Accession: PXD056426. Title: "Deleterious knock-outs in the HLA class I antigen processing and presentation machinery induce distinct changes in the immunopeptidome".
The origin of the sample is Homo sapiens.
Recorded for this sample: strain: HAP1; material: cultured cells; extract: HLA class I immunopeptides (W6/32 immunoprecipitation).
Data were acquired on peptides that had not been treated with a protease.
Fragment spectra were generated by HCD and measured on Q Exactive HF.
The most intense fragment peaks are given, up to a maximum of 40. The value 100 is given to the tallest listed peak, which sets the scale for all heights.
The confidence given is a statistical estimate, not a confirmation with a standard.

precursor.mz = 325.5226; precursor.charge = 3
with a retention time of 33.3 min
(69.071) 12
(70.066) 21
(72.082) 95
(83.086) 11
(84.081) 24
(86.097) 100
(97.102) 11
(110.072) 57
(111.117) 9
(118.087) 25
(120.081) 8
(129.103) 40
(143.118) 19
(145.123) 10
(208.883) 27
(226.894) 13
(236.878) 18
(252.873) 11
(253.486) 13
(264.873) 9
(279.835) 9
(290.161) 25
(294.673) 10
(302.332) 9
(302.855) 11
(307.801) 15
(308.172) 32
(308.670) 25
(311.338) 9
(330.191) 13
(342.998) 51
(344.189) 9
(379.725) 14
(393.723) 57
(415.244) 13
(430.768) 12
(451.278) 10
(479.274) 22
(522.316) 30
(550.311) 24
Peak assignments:
118.09: y1 +V
308.17: b3 +GLH
393.72: b7++
290.16: b3-H2O
143.12: a2
479.27: int PRPQ
550.31: int PRPQA
70.07: imm. P
72.08: imm. V
86.10: imm. L/I
110.07: imm. H
Rank 1: GLHPRPQAV
Certainty: 85%
Formula: C43H71N15O11 | Calculated monoisotopic mass: 973.5457 Da | From protein: Solute carrier family 38 member 10 (SLC38A10, Q9HBR0) | Location: 602-610 | Species: Homo sapiens | Neutral mass: 973.546 Da